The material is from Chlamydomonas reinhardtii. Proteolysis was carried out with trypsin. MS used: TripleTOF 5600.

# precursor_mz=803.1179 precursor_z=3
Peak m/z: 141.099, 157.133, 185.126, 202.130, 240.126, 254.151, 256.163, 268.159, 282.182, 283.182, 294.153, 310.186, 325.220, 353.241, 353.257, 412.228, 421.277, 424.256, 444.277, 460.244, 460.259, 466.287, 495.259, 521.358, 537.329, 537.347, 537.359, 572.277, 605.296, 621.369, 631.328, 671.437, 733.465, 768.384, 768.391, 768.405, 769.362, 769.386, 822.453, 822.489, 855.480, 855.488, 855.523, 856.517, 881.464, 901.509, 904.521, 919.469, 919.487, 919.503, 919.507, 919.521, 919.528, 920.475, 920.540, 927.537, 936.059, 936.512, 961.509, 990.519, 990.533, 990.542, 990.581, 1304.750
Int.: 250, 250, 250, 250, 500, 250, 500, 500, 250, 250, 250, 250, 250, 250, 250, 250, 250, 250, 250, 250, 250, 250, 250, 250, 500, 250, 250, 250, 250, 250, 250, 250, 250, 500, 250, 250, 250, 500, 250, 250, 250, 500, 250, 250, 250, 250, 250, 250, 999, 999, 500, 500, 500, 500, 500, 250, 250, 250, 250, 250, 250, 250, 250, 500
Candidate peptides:
#1 ALAPALPGLIGGSADLAPSNLTLM[+15.9949]K, 90%
Modified residues: oxidation on M24
Formula: C107H183N27O33S
Monoisotopic mass: 2406.3192 Da
Matched intensity: 18%
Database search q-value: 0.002
Protein's organism: Chlamydomonas reinhardtii
Peptide ends: one end was not made by the enzyme
Stretches of unproven order: A1-L2, P4-A5, P7-L16, S19-N20, L21-L23, M24-K25
Assigned peaks:
y8: 919.487
b3: 256.163
a2: 157.133
b2: 185.126
y2: 294.153
b5: 424.256
y8^2: 460.244
b6: 537.347
y5: 621.369
y7: 822.453
y9: 990.533